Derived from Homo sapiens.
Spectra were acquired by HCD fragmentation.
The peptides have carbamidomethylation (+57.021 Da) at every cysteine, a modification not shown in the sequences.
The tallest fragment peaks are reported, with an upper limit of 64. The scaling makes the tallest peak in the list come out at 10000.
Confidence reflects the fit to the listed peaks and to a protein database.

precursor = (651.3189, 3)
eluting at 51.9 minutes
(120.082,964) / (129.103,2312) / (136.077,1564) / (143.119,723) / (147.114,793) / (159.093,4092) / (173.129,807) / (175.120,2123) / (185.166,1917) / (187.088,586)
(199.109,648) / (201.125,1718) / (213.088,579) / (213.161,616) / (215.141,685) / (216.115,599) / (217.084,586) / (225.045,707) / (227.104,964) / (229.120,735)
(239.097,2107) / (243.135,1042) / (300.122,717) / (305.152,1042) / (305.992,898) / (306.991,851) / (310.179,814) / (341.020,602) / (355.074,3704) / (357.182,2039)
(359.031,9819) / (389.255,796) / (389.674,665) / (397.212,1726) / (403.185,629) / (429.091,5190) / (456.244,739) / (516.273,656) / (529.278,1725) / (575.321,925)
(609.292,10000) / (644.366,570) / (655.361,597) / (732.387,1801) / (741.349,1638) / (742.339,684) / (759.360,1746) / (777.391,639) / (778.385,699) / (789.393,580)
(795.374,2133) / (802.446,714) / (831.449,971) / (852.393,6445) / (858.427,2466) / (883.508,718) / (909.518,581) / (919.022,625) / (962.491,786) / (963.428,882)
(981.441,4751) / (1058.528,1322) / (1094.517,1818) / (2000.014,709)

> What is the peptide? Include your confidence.
IDQVSSEVLEGWPDSYK 99%

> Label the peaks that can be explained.
147.114 (y1+), 310.179 (y2+), 397.212 (y3+), 199.109 (y3++), 609.292 (y5+), 305.152 (y5++), 795.374 (y6+), 852.393 (y7+), 981.441 (y8+), 1094.517 (y9+), 229.120 (b2+), 357.182 (b3+), 456.244 (b4+), 759.360 (b7+), 858.427 (b8+), 129.103 (y1-H2O+), 389.674 (y6-NH3++), 963.428 (y8-H2O+), 789.393 (y14-H2O++), 741.349 (b7-H2O+), 742.339 (b7-NH3+), 201.125 (a2+), 185.166 (int. VL-CO), 213.088 (int. PD), 213.161 (int. VL), 215.141 (int. LE-CO), 217.084 (int. SE), 243.135 (int. LE), 300.122 (int. PDS), 403.185 (int. VSSE), 136.077 (imm Y), 159.093 (imm W)